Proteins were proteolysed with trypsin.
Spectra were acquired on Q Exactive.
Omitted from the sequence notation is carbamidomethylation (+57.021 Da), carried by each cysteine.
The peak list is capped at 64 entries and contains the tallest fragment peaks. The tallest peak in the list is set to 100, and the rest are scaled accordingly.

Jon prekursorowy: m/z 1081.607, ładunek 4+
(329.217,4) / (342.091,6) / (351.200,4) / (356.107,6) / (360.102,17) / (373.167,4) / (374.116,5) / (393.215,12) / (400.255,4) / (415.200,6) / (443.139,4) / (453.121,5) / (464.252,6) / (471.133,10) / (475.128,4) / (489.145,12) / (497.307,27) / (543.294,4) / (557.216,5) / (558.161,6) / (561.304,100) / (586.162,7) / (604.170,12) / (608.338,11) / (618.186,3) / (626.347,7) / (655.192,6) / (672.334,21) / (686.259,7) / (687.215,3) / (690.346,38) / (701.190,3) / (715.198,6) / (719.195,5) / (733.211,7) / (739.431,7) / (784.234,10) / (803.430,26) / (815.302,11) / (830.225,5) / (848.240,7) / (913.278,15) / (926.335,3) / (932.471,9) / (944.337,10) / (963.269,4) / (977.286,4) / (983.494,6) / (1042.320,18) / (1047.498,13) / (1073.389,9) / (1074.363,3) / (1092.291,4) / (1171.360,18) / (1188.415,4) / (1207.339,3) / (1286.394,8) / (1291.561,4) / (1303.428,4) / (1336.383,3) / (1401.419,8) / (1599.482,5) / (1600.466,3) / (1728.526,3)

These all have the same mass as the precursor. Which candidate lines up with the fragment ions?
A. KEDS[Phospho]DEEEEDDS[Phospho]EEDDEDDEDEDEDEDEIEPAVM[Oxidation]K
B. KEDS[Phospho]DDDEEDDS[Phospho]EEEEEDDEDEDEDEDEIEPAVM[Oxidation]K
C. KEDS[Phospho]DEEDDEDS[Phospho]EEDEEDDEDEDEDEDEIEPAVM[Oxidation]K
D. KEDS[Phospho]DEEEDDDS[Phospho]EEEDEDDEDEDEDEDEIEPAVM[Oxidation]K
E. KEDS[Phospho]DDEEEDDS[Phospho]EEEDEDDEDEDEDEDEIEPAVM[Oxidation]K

Option A, KEDS[Phospho]DEEEEDDS[Phospho]EEDDEDDEDEDEDEDEIEPAVM[Oxidation]K. For the b and y ions, the match counts are 16 for A, 10 for B, 12 for C, 13 for D and 10 for E.

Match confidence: very strong
Interpreted peaks:
y3	393.215
y4	464.252
y5	561.304
y6	690.346
y7	803.430
y8	932.471
y9	1047.498
y11	1291.561
b3	373.167
b5	655.192
b6	784.234
b7	913.278
b8	1042.320
b9	1171.360
b10	1286.394
b11	1401.419
y3-CH4SO	329.217
y4-CH4SO	400.255
y5-CH4SO	497.307
y6-CH4SO	626.347
y6-H2O	672.334
y7-CH4SO	739.431
y9-CH4SO	983.494
b5-H3PO4	557.216
b6-H3PO4	686.259
b7-H3PO4	815.302
b8-H3PO4	944.337
b9-H3PO4	1073.389
b10-H3PO4	1188.415
b11-H3PO4	1303.428
b13-H3PO4	1599.482
b14-H3PO4	1728.526
int. EDD-H2O	342.091
int. DEE-H2O	356.107
int. EDD	360.102
int. DEE	374.116
int. PAVM[Oxidation]	415.200
int. DDED	475.128
int. EEDD	489.145